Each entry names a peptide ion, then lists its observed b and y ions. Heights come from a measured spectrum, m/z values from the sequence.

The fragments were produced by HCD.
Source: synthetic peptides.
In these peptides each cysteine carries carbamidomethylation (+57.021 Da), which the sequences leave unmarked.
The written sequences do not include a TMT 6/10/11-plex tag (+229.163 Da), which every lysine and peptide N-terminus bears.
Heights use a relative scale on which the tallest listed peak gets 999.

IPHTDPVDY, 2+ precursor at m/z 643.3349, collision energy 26
182.081	20	y1
297.108	70	y2
339.710	20	b4++
343.254	250	b1
396.177	20	y3
397.224	679	b5++
440.307	20	b2
445.750	320	b6++
493.229	450	y4
495.285	460	b7++
552.798	999	b8++
577.366	180	b3
608.256	60	y5
678.414	140	b4
709.304	20	y6
793.441	889	b5
846.363	20	y7
943.416	100	y8
989.562	40	b7
1104.589	30	b8

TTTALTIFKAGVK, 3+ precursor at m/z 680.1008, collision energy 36
331.218	460	b1
376.276	699	y1
475.344	180	y2
480.834	330	y5++
532.366	719	y3
554.368	549	y6++
603.403	839	y4
604.350	280	b4
610.910	220	y7++
661.434	330	y8++
717.434	340	b5
717.976	270	y9++
718.450	999	b9++
753.968	569	b10++
782.479	390	b11++
804.018	220	y11++
818.482	280	b6
832.013	470	b12++
854.542	609	y12++
931.566	350	b7
960.661	330	y5
1107.729	200	y6

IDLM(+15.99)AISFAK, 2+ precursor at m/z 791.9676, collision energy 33
343.254	500	b1
376.276	333	y1
447.313	250	y2
458.281	999	b2
571.365	333	b3
594.381	250	y3
681.413	583	y4
718.401	250	b4
789.438	166	b5
794.497	250	y5
865.534	250	y6
902.522	166	b6
1125.654	83	y8

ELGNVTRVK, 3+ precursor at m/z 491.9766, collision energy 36
359.213	333	b1
376.276	777	y1
472.297	222	b2
475.344	777	y2
500.293	444	b7++
501.816	222	y7++
529.318	333	b3
558.359	555	y8++
643.361	999	b4
742.430	333	b5

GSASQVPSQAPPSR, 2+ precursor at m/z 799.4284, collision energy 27
175.119	140	y1
287.192	80	b1
359.204	60	y3
374.224	140	b2
445.261	170	b3
456.257	559	y4
527.294	140	y5
532.293	100	b4
660.351	290	b5
759.420	999	b6
839.437	859	y8
938.505	130	y9
1071.563	90	b9
1142.600	350	b10
1153.596	60	y11

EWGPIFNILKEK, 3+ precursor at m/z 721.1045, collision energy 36
359.213	939	b1
376.276	549	y1
431.792	150	y3++
488.334	310	y4++
505.318	549	y2
544.876	250	y5++
545.292	500	b2
601.897	260	y6++
602.314	839	b3
675.431	400	y7++
699.366	90	b4
731.974	80	y8++
780.500	659	y9++
809.011	999	y10++
812.450	759	b5
828.997	310	b10++
862.576	619	y3
893.519	500	b11++
902.050	949	y11++
959.519	320	b6
975.660	729	y4
1073.562	579	b7
1088.744	190	y5
1186.646	220	b8
1202.787	310	y6
1299.730	180	b9
1349.856	260	y7
1462.940	100	y8
1559.993	50	y9

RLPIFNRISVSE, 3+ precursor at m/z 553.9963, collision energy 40
148.060	999	y1
193.639	835	b1++
235.092	934	y2
250.181	82	b2++
298.708	180	b3++
334.161	16	y3
355.250	229	b4++
386.271	246	b1
428.784	213	b5++
485.805	311	b6++
563.856	213	b7++
596.408	33	b3
620.398	49	b8++
663.914	213	b9++
709.492	49	b4
713.448	65	b10++
756.964	33	b11++
804.421	246	y7
856.561	33	b5
951.489	475	y8
970.604	82	b6
1064.573	98	y9
1161.626	246	y10
1274.710	49	y11

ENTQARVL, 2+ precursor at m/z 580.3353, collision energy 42
132.102	90	y1
231.170	250	y2
359.213	390	b1
387.271	130	y3
458.309	190	y4
465.254	999	b6++
473.256	380	b2
514.788	140	b7++
574.303	709	b3
586.367	120	y5
687.415	150	y6
702.362	899	b4
773.399	500	b5
801.458	420	y7

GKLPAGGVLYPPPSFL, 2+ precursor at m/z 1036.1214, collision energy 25
463.255	30	y4
560.308	130	y5
569.871	30	b8++
626.413	80	b9++
657.361	999	y6
707.945	360	b10++
756.471	60	b11++
757.534	30	b3
820.424	40	y7
897.040	10	b14++
970.574	10	b15++
1138.735	20	b8
1251.819	60	b9
1414.882	420	b10

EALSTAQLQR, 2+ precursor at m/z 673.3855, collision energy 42
175.119	999	y1
303.178	160	y2
359.213	849	b1
416.262	120	y3
430.250	719	b2
543.334	460	b3
615.357	110	y5
630.366	350	b4
716.405	70	y6
731.414	340	b5
802.451	280	b6
803.437	280	y7
916.521	100	y8
930.509	230	b7
987.558	210	y9
1043.593	30	b8

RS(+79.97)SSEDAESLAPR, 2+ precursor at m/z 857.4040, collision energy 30
175.119	150	y1
272.172	330	y2
343.209	150	y3
386.271	400	b1
456.293	60	y4
543.325	420	y5
672.367	50	y6
721.822	130	b11++
743.405	999	y7
856.376	120	b5
971.403	310	b6
987.474	50	y9
1074.506	90	y10
1161.538	230	y11
1171.483	120	b8
1328.537	100	y12
1442.636	110	b11

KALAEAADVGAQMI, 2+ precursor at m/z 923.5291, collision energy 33
132.102	60	y1
263.142	50	y2
391.201	40	y3
557.355	80	b7++
587.428	80	b1
614.869	999	b8++
664.403	460	b9++
692.914	609	b10++
728.432	579	b11++
771.549	50	b3
792.461	759	b12++
842.586	40	b4
857.982	180	b13++
971.629	60	b5
1042.666	80	b6
1113.703	60	b7
1228.730	220	b8
1327.799	90	b9
1384.820	90	b10
1455.857	130	b11

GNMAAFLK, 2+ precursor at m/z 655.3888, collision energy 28
287.192	110	b1
376.276	999	y1
401.235	270	b2
489.360	480	y2
532.275	450	b3
603.312	549	b4
636.428	569	y3
674.349	709	b5
707.465	589	y4
778.502	370	y5
821.418	519	b6
909.543	130	y6
934.502	430	b7
1023.586	130	y7